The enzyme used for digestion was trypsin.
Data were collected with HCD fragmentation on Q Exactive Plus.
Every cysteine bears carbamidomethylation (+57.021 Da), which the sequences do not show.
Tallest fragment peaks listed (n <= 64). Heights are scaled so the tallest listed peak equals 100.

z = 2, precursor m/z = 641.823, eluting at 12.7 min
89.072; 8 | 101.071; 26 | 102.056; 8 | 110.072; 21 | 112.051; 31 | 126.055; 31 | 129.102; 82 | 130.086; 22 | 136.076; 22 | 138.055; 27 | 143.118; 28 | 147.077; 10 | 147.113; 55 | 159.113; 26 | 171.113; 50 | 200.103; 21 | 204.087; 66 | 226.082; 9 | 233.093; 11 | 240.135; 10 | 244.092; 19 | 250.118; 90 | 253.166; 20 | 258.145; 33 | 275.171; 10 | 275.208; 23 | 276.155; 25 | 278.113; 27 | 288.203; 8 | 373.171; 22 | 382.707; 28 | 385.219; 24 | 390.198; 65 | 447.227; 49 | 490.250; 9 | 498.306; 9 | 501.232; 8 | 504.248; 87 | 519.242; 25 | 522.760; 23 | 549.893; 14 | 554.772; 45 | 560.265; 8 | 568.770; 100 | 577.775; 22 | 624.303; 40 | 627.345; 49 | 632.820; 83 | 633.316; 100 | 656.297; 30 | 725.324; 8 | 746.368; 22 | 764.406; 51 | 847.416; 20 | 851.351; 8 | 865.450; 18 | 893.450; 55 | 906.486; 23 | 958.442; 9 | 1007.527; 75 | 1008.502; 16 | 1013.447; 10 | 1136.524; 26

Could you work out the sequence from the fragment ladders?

Precursor m/z 641.823 at 2+ works out to 1281.631 Da neutral mass.

y ladder as read from the C-terminus, with water plus a proton (19.018) as the base:
y1 147.113: +128.095 = K
y2 276.155: +129.042 = E
y3 390.198: +114.043 = N
y4 519.242: +129.044 = E
y5 656.297: +137.055 = H
y 1013.447: +357.150 = a stretch of undetermined residues
Step from the final y ion to the whole peptide (MH+): 269.19 = a gap (could be L/I + R, in either order)

b series, N-terminal residue first, counted from a proton (1.007):
b 385.219: +384.212 = a stretch of undetermined residues
b 498.306: +113.087 = L/I
b 627.345: +129.039 = E
b 764.406: +137.061 = H
b 893.450: +129.044 = E
b 1136.524: +243.074 = a gap (could be D + Q, or E + N, in either order)
Going from the last b ion to the whole peptide (MH+ minus water): 128.10 = K

Given the precursor mass, the b ion at 385.219 and the y ion at 1013.447 break bonds that are 115.02 apart: D

These steps get as far as [269.19 Da]DLEHENEK, leaving the gaps open. I and L are not distinguished.

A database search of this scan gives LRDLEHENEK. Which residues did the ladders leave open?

269.19 Da is LR, whose residues add up to 269.185.
Whole peptide: calculated 1281.631 Da, measured 1281.631.

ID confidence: 99%
Peak assignments: Imm-E 102.056 | Imm-H 110.072 | y1-H2O 129.102 | y1-NH3 130.086 | y1 147.113 | internal EN-H2O 226.082 | internal EN 244.092 | b2-NH3 253.166 | y2-H2O 258.145 | y2 276.155 | y3-NH3 373.171 | b6²⁺ 382.707 | b3 385.219 | y3 390.198 | b7²⁺ 447.227 | b4 498.306 | y4-H2O 501.232 | b8²⁺ 504.248 | y4 519.242 | b9²⁺ 568.770 | b5 627.345 | prec-H2O²⁺ 632.820 | prec-NH3²⁺ 633.316 | y5 656.297 | b6 764.406 | a7 865.450 | b7 893.450 | y8 1013.447 | b9 1136.524